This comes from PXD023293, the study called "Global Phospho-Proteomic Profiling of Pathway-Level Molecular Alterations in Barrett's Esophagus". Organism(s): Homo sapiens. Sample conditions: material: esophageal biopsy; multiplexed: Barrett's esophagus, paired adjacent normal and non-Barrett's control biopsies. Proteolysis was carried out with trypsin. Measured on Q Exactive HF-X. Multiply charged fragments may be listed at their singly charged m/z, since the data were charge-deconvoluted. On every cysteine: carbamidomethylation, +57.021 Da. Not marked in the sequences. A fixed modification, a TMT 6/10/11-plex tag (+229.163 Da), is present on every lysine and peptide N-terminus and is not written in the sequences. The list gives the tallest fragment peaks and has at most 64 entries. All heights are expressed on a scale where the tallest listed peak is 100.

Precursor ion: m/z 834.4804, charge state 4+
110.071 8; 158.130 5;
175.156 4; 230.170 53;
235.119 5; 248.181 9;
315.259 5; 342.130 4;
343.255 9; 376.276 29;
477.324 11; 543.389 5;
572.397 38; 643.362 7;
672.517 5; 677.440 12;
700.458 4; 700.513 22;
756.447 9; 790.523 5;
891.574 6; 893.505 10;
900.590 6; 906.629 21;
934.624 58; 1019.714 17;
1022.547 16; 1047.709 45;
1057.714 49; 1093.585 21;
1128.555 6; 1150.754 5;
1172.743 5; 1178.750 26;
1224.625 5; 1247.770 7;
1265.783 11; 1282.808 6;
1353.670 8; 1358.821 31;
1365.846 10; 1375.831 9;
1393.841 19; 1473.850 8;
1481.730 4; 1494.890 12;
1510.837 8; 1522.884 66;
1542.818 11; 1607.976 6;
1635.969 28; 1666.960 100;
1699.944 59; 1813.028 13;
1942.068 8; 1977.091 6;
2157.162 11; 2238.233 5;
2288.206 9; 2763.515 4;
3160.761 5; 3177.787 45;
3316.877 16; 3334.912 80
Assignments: 376.276 -> y1; 572.397 -> y3; 700.458 -> y4; 1057.714 -> y5; 1172.743 -> y6; 1358.821 -> y7; 1473.850 -> y8; 1699.944 -> y10; 1813.028 -> y11; 1942.068 -> y12; 2157.162 -> y14; 2288.206 -> y15; 343.255 -> b1; 700.513 -> b2; 934.624 -> b4; 1047.709 -> b5; 1178.750 -> b6; 1265.783 -> b7; 1393.841 -> b8; 1522.884 -> b9; 1635.969 -> b10; 1977.091 -> b13; 2763.515 -> b17; 1247.770 -> b7-H2O; 1375.831 -> b8-H2O; 315.259 -> a1; 672.517 -> a2; 906.629 -> a4; 1019.714 -> a5; 1150.754 -> a6; 1365.846 -> a8; 1494.890 -> a9; 1607.976 -> a10; 3334.912 -> prec; 235.119 -> PH internal; 342.130 -> PED internal; 110.071 -> imm. H; 230.170 -> whole tag
Match: IKPHLMSQELPEDWDKQPVK (very high)
Mods: only the fixed ones
Chemical formula: C141[13C]16H252N32[15N]4O40S
Calculated mass: 3333.8930 Da
Precursor mass error: -0.2 ppm
Matched intensity: 70%
Bond coverage: 16 of 19
Stretches of unproven order: P3-H4, P11-E12, P18-V19